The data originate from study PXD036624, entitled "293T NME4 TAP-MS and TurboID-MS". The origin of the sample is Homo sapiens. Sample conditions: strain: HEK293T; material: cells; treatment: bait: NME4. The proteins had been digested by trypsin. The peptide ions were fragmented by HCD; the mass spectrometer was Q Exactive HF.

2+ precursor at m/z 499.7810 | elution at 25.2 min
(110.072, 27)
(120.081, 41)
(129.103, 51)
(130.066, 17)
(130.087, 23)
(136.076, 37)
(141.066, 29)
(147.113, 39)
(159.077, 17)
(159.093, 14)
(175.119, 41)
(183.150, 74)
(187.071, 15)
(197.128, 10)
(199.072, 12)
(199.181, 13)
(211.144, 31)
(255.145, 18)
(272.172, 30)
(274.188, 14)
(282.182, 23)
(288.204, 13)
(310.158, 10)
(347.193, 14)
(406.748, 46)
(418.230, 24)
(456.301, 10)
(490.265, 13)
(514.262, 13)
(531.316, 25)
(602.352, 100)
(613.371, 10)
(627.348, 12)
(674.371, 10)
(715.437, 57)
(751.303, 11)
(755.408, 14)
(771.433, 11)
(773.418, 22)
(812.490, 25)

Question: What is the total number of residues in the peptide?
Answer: Length: 10 residues.

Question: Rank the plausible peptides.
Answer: {"ADPLALAAEK": "99%"}

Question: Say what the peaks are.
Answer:
mz,ion
147.113,y1 +K
347.193,y3 +AE
418.230,y4 +A
531.316,y5 +L
602.352,y6 +A
715.437,y7 +L
812.490,y8 +P
406.748,y8²⁺
187.071,b2 +AD
129.103,y1-H2O
130.087,y1-NH3
159.077,a2
282.182,int(PLA)

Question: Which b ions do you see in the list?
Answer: b2.

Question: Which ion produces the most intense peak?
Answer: It is y6 at m/z 602.352: the last 6 residues (ALAAEK), charge 1+.